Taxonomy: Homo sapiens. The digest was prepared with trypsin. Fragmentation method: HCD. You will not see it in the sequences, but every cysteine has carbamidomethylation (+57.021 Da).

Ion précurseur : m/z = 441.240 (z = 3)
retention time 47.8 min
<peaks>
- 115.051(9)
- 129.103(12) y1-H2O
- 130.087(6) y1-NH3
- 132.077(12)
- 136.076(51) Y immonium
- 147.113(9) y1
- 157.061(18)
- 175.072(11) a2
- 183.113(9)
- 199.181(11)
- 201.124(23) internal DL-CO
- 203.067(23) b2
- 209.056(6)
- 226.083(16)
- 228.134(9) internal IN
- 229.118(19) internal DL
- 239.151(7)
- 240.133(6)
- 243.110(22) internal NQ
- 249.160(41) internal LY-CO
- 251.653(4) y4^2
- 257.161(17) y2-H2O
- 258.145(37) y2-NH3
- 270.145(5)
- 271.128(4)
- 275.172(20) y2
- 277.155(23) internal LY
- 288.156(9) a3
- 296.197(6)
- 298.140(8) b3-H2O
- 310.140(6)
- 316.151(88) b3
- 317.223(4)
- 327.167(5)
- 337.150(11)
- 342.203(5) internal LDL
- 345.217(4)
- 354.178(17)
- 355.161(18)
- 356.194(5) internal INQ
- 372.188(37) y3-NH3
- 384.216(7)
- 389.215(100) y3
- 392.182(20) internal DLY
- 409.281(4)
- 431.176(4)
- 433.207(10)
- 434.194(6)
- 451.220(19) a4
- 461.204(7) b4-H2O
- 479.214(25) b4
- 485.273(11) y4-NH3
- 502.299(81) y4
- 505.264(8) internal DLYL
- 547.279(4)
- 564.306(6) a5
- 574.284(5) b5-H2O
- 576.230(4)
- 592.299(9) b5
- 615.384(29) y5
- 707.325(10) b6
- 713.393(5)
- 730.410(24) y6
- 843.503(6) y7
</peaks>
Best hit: SDLYLDLINQK
Conf.: 0.99
Lower-ranked matches: none in contention
Mods: none
Theoretical neutral mass: 1320.6925 Da
Organism: Homo sapiens
Residues the ladder does not order: S1-D2